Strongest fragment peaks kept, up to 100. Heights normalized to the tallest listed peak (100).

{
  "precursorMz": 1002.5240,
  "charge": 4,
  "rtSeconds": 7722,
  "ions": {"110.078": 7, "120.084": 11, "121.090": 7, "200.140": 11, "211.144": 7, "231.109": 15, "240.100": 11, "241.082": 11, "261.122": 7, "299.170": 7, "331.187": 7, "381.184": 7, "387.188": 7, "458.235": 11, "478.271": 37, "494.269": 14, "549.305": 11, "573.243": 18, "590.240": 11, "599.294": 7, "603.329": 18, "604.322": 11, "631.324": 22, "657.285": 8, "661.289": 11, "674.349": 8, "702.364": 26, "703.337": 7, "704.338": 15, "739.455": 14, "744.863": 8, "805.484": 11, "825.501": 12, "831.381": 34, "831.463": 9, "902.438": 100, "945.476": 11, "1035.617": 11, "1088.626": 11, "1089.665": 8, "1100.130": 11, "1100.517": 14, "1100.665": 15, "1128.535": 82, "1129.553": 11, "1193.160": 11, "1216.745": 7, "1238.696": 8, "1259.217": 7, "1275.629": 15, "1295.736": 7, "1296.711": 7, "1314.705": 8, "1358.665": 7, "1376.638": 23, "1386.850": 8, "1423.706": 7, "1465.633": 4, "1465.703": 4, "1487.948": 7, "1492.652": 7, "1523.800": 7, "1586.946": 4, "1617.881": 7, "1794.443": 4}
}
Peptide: (pyro)-QTAPIHAEAPEFTDMSVEQEILVTGIKVVDLLAPYAK, 90%
Mods: cyclisation to pyroglutamate on the N-terminus
Molecular formula: C182H288N42O57S
Theoretical neutral mass: 4006.0649 Da
Intensity explained: 48%
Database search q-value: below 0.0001
Residues whose order the peaks leave open: Q1-P4, E8-A9, P10-E11, F12-T13, D14-V17, Q19-L22, V23-T24, G25-I26, V28-L32, P34-K37
Labelled peaks:
| m/z | ion |
|---|---|
| 200.14 | y2-18 |
| 211.14 | internal PI |
| 261.12 | internal PY |
| 381.18 | b4 |
| 478.27 | y4 |
| 494.27 | b5 |
| 549.31 | y5 |
| 603.33 | a6 |
| 631.32 | b6 |
| 702.36 | b7 |
| 902.44 | b9 |
| 1035.62 | y19^2 |
| 1088.63 | y10 |
| 1100.13 | y20^2 |
| 1128.54 | b11 |
| 1216.75 | y11 |
| 1376.64 | b13 |
| 1386.85 | y13 |
| 1586.95 | y15 |

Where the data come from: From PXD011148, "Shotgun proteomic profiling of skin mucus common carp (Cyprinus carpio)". Sampled organism(s): Cyprinus carpio. Conditions of this sample: material: skin mucus; treatment: non-exposed control; group: non-exposed control. Protease: trypsin. The instrument was TripleTOF 5600.